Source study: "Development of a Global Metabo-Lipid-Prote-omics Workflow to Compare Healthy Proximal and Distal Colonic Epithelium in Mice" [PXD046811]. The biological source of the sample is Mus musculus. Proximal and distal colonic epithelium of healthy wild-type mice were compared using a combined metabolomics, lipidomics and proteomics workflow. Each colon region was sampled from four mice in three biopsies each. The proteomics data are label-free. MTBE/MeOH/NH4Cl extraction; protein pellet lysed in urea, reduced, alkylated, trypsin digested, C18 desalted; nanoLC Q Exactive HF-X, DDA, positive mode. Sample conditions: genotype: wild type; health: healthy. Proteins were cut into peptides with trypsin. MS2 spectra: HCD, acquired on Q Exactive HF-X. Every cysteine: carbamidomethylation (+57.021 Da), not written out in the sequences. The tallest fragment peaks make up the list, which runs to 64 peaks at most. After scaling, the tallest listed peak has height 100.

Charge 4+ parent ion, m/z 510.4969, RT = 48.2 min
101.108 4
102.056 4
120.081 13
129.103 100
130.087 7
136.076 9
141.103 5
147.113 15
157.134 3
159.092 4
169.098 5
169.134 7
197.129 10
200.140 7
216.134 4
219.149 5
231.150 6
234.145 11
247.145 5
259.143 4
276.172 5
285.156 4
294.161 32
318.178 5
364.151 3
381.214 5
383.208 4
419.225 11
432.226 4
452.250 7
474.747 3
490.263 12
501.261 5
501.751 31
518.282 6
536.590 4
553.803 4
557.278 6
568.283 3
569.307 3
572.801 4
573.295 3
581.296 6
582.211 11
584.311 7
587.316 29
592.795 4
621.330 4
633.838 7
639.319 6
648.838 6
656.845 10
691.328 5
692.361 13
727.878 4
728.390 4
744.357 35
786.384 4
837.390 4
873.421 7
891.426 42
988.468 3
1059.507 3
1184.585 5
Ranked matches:
1. VFANPEDCAGFGKGENAKK	90%
Modifications: only the fixed ones
Calculated mass: 2037.9578 Da
Error: +0.3 ppm
Intensity explained: 30%
Bond coverage: 7 of 18
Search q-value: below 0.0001
Species: Mus musculus
Measured neutral mass: 2037.958 Da
Interpreted peaks: 101.11 = K immonium, 102.06 = E immonium, 120.08 = F immonium, 129.10 = y1-H2O, 130.09 = y1-NH3, 147.11 = y1, 219.15 = a2, 247.15 = b2, 318.18 = b3, 432.23 = b4, 518.28 = y10(2+), 536.59 = y15(3+), 553.80 = y11(2+), 691.33 = y13(2+)